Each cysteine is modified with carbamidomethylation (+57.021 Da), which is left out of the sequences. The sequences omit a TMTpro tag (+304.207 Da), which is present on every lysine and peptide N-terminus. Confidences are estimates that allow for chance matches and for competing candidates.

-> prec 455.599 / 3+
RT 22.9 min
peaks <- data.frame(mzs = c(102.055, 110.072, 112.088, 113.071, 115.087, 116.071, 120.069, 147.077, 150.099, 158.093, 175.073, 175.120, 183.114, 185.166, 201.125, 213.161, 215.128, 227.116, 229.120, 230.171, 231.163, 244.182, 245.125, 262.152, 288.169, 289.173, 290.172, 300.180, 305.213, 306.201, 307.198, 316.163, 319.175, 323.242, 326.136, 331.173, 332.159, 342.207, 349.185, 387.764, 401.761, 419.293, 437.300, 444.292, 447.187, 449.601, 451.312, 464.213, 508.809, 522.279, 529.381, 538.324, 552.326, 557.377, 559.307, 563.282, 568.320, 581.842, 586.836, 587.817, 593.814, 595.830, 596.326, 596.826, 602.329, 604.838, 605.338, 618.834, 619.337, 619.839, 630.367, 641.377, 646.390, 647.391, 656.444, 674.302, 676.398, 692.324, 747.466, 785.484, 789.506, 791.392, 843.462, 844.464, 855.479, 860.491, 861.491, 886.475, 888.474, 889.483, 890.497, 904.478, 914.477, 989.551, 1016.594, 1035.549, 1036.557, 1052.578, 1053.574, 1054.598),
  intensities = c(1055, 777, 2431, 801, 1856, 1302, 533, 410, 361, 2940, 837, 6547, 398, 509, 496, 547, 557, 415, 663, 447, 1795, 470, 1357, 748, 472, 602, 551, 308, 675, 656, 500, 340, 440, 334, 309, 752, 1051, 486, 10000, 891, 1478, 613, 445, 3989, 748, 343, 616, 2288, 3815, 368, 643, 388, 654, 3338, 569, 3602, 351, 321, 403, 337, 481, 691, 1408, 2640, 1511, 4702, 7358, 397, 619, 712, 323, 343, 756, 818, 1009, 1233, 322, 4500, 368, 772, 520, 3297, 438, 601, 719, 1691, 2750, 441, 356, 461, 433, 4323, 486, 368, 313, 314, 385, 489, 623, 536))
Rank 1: RLVEVDSSR - 99%
Mods: only the fixed ones
Molecular formula: C51[13C]7H102N16[15N]2O19
Monoisotopic mass: 1363.7744 Da
Explained intensity: 53%
Bonds covered: 8 of 8
Protein: Lamin-B2 (Lmnb2, P21619)
Position in protein: 218-226
Observed mass: 1363.775 Da
Order not fixed by the main ion series: none
Ions assigned: 175.120 is y1; 262.152 is y2; 349.185 is y3; 464.213 is y4; 563.282 is y5; 692.324 is y6; 791.392 is y7; 904.478 is y8; 231.163 is b1²⁺; 401.761 is b4²⁺; 508.809 is b6²⁺; 552.326 is b7²⁺; 158.093 is y1-NH3; 245.125 is y2-NH3; 331.173 is y3-H2O; 332.159 is y3-NH3; 447.187 is y4-NH3; 886.475 is y8-H2O; 557.377 is b2-NH3; 656.444 is b3-NH3; 785.484 is b4-NH3; 586.836 is b8-H2O²⁺; 449.601 is parent-H2O³⁺; 147.077 is int. SS-CO; 175.073 is int. SS; 185.166 is int. LV-CO; 201.125 is int. VE-CO; 213.161 is int. LV; 229.120 is int. VE; 342.207 is int. LVE; 102.055 is immonium E; 112.088 is immonium R-NH3; 305.213 is intact tag

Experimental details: Species of origin: Mus musculus. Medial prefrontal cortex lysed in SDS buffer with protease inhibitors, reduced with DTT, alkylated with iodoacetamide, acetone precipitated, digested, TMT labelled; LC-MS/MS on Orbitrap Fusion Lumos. Experimental condition: material: medial prefrontal cortex. Enzymatic digestion was performed using trypsin. Measured on Orbitrap Fusion Lumos.